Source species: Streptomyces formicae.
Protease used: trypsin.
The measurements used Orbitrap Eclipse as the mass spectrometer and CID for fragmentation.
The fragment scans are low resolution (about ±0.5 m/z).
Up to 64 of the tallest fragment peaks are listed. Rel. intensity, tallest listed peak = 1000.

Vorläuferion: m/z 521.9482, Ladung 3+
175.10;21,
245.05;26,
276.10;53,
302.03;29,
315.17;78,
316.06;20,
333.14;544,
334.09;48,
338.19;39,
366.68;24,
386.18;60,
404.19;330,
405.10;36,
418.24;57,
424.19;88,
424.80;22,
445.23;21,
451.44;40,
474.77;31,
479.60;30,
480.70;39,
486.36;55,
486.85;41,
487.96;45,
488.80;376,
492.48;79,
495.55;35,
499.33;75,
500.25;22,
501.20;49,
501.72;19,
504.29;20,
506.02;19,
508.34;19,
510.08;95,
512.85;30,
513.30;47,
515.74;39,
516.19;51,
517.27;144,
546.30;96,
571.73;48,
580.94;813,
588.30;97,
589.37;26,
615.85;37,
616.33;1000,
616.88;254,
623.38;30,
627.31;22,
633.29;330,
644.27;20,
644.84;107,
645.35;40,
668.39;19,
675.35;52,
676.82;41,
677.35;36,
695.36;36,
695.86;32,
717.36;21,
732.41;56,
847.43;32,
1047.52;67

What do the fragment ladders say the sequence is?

With a charge of 3+, the precursor at m/z 521.9482 amounts to 1562.823 Da as a neutral molecule.

In the y series, reading runs from the C-terminus and begins at water plus a proton (19.018):
y1 175.10: +156.08 = R
y2 276.10: +101.00 = T
y3 333.14: +57.04 = G
y4 404.19: +71.05 = A
y5 517.27: +113.08 = L/I
y6 588.30: +71.03 = A
y7 717.36: +129.06 = E
Subtract the last y ion from the whole peptide (MH+): 846.47 = a gap of unknown composition

b ions, from the N-terminus, starting at a proton (1.007):
b1 418.24: +417.23 = L/I with the terminal +304.21
b2 546.30: +128.06 = Q
b3 675.35: +129.05 = E
b4 732.41: +57.06 = G
b5 847.43: +115.02 = D
b7 1047.52: +200.09 = a gap (could be A + E, or L/I + S, or T + V, in either order)

(tmtpro)-LQEGDEALAGTR, calculated mass 1562.822 Da, is the peptide that was matched. These steps cannot tell L from I.

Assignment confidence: 99%
What each peak is: 175.10 (y1+), 276.10 (y2+), 315.17 (y3-H2O+), 333.14 (y3+), 386.18 (y4-H2O+), 404.19 (y4+), 405.10 (y4+ 13C), 418.24 (b1+), 424.19 (b5++), 445.23 (y9++), 488.80 (b6++), 499.33 (y5-H2O+), 510.08 (y10++), 517.27 (y5+), 546.30 (b2+), 580.94 (b8++), 588.30 (y6+), 589.37 (y6+ 13C), 616.33 (b9++), 644.84 (b10++), 675.35 (b3+), 695.36 (b11++), 717.36 (y7+), 732.41 (b4+), 847.43 (b5+), 1047.52 (b7+)